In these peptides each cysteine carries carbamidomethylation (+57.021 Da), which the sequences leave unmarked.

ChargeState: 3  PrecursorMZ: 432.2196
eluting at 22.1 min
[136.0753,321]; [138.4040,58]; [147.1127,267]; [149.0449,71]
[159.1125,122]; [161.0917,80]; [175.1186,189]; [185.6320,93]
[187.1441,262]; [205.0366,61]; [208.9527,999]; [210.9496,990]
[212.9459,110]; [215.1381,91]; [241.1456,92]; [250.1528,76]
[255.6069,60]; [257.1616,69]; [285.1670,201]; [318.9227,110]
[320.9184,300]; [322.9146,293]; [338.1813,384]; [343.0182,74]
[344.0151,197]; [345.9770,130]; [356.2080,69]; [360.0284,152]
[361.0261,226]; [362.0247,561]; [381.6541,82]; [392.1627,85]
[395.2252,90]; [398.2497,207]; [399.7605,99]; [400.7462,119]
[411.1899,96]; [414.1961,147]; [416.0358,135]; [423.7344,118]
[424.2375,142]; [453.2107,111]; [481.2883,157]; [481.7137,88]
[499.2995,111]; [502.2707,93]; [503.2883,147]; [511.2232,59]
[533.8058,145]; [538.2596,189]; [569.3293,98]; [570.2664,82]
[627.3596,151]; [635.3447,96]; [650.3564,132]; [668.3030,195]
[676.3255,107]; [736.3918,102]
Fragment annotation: 175.1186 y1 +R | 338.1813 y2 +Y | 453.2107 y3 +D | 668.3030 y5 +NT | 285.1670 b2 +RQ | 398.2497 b3 +I | 499.2995 b4 +T | 250.1528 b4²⁺ | 627.3596 b5 +Q | 481.2883 b4-H2O | 241.1456 b4-H2O²⁺ | 136.0753 immonium Y
Best match: RQITQNTDYR (0.99)
Calculated mass: 1293.6426 Da; Precursor mass error: -4.3 ppm; Bonds covered: 7 of 9; Measured neutral mass: 1293.637 Da; Order taken from the database: R1-Q2, N6-T7

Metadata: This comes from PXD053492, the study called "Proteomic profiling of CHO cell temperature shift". Sampled organism(s): Cricetulus griseus. The study asks how lowering culture temperature changes the proteome of a monoclonal antibody-producing CHO-K1 cell line. Shake-flask cultures were grown at 37 °C, and after 48 h some flasks were shifted to 31 °C while the others stayed at 37 °C. Cells were sampled for label-free LC-MS/MS proteomics. Cells were lysed in RIPA buffer with sonication, then digested with trypsin by semi-automated SP3. Peptides were separated by nano C18 reversed-phase LC with a 150 min gradient and analysed by Orbitrap DDA (top 20 HCD) in positive mode. The proteins had been digested by trypsin. Note that the data were acquired on Orbitrap Eclipse with HCD fragmentation.